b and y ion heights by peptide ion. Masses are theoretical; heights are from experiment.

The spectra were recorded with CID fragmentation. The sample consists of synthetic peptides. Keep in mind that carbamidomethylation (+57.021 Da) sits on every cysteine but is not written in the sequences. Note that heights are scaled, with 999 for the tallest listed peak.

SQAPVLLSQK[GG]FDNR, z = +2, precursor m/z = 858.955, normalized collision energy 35
287.135 40 b3
289.162 130 y2
404.189 70 y3
483.256 50 b5
551.257 170 y4
561.289 30 y8++
596.340 80 b6
617.831 40 y9++
667.365 10 y10++
709.424 150 b7
715.891 999 y11++
751.410 509 y12++
793.395 180 y5
796.456 50 b8
815.439 20 y13++
921.454 130 y6
924.515 40 b9
1008.486 679 y7
1121.570 350 y8
1166.653 90 b10
1234.654 230 y9
1313.721 60 b11
1333.722 20 y10
1428.748 110 b12
1430.775 190 y11
1501.812 30 y12
1542.791 20 b13

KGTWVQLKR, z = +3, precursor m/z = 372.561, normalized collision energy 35
175.119 50 y1
208.653 10 y3++
272.682 40 y4++
286.663 20 b5++
287.171 10 b3
303.214 50 y2
322.216 20 y5++
407.235 10 b7++
415.256 90 y6++
416.298 220 y3
465.780 80 y7++
473.251 100 b4
494.290 999 y8++
544.357 110 y4
572.319 30 b5
643.425 30 y5

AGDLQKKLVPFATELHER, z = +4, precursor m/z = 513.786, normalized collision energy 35
175.119 10 y1
221.114 30 y3++
244.093 30 b3
277.656 70 y4++
304.162 30 y2
357.177 20 b4
367.189 330 y9+++
371.216 10 b7++
392.701 40 y6++
400.212 20 y10+++
427.758 40 b8++
428.220 70 y7++
441.220 120 y3
477.293 500 b9++
480.605 20 y12+++
485.235 20 b5
501.754 60 y8++
550.280 999 y9++
554.305 60 y4
565.990 10 y14+++
583.661 30 b16+++
599.353 10 b11++
599.814 70 y10++
603.684 80 y15+++
613.330 20 b6
626.676 20 b17+++
634.872 50 b12++
642.027 150 y16+++
656.356 30 y11++
661.034 190 y17+++
683.347 40 y5
685.396 30 b13++
741.425 50 b7
749.917 120 b14++
784.395 50 y6
806.459 20 b15++
854.509 10 b8
855.432 80 y7
953.578 60 b9
1002.500 10 y8

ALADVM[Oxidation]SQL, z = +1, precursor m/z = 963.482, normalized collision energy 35
347.193 10 y3
371.193 20 b4
470.261 60 b5
494.228 280 y4
593.296 110 y5
617.296 320 b6
704.328 230 b7
708.323 70 y6
779.360 200 y7
832.387 999 b8

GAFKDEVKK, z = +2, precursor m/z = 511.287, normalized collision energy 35
147.113 65 y1
275.208 87 y2
276.134 109 b3
373.724 87 y6++
374.276 174 y3
438.235 109 b8++
447.258 500 y7++
482.777 65 y8++
503.319 999 y4
519.256 130 b5
618.346 239 y5
648.299 261 b6
746.441 174 y6
747.367 565 b7
875.462 478 b8
893.509 109 y7